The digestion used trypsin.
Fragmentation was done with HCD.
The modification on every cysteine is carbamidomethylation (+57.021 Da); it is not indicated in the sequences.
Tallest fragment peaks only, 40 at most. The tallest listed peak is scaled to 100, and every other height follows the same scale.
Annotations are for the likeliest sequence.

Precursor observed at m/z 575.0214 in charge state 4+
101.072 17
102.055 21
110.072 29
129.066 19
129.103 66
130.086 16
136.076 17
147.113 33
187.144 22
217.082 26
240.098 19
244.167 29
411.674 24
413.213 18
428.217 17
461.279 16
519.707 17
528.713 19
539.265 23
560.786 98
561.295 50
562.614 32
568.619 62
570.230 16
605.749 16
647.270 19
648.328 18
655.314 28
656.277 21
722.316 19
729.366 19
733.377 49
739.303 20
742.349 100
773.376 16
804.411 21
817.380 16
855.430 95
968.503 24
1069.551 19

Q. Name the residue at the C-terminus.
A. Lysine, symbol K.

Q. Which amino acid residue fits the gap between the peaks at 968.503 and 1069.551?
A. Between the peaks lies a gap of 101.048, matching threonine (T), for which the residue mass is 101.048.

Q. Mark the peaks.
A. 147.113: y1, 413.213: y3, 655.314: y5, 742.349: y6, 855.430: y7, 428.217: y7^2, 968.503: y8, 1069.551: y9, 729.366: y13^2, 539.265: y15^3, 739.303: b7, 528.713: b10^2, 129.103: y1-H2O, 130.086: y1-NH3, 411.674: b8-H2O^2, 519.707: b10-H2O^2, 570.230: b11-H2O^2, 605.749: b12-H2O^2, 656.277: b13-H2O^2, 217.082: TD internal, 101.072: imm Q, 102.055: imm E, 110.072: imm H

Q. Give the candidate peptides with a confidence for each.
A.
1. KHDEDGGTTDTATILSNQHEK (99%)